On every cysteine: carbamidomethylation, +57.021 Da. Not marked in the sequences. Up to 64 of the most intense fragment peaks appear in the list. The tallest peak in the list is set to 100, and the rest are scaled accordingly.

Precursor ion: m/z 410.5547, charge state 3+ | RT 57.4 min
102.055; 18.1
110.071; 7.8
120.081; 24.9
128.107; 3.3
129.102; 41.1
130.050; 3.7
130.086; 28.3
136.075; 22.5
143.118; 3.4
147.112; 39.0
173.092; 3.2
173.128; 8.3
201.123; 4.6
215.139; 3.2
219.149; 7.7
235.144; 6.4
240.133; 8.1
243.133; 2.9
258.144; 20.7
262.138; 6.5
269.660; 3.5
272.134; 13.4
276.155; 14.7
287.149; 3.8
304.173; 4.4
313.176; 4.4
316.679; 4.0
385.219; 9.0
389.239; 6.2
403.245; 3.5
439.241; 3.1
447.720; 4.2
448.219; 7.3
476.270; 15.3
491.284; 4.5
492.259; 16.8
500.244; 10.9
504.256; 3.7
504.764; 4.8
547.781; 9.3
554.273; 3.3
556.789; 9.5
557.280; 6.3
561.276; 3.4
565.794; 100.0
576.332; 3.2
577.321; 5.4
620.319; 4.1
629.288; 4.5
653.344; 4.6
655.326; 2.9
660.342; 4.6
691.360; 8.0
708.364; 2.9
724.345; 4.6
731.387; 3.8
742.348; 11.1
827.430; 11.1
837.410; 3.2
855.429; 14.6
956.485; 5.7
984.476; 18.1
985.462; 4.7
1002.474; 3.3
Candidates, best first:
* VFRYSTSLEK (confident, 99%)
PTMs: none
Calculated monoisotopic mass: 1228.6452 Da
Precursor mass error: -2.4 ppm
Intensity explained: 62%
Cleavages seen: 8 of 9
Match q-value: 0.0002
Protein: Spliceosome associated factor 3, U4/U6 recycling protein (SART3, Q15020)
Protein positions: 791-800
Organism: Homo sapiens
Measured neutral mass: 1228.642 Da
Peak annotations: 147.11 is y1 | 276.16 is y2 | 389.24 is y3 | 476.27 is y4 | 577.32 is y5 | 492.26 is y8^2 | 565.79 is y9^2 | 403.25 is b3 | 653.34 is b5 | 129.10 is y1-H2O | 130.09 is y1-NH3 | 258.14 is y2-H2O | 556.79 is y9-H2O^2 | 557.28 is y9-NH3^2 | 219.15 is a2 | 173.13 is int. SL-CO | 201.12 is int. SL | 215.14 is int. LE-CO | 243.13 is int. LE | 554.27 is int. FRYS | 102.06 is immonium E | 120.08 is immonium F | 136.08 is immonium Y

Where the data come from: The sample originates from Homo sapiens. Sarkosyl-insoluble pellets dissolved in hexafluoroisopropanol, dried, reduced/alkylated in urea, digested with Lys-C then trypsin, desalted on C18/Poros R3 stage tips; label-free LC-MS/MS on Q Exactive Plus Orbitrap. Sample details: material: brain; extract: sarkosyl-insoluble fraction; method: label-free LC-MS/MS, Q Exactive Plus. enzyme=trypsin. Peptide fragmentation: HCD.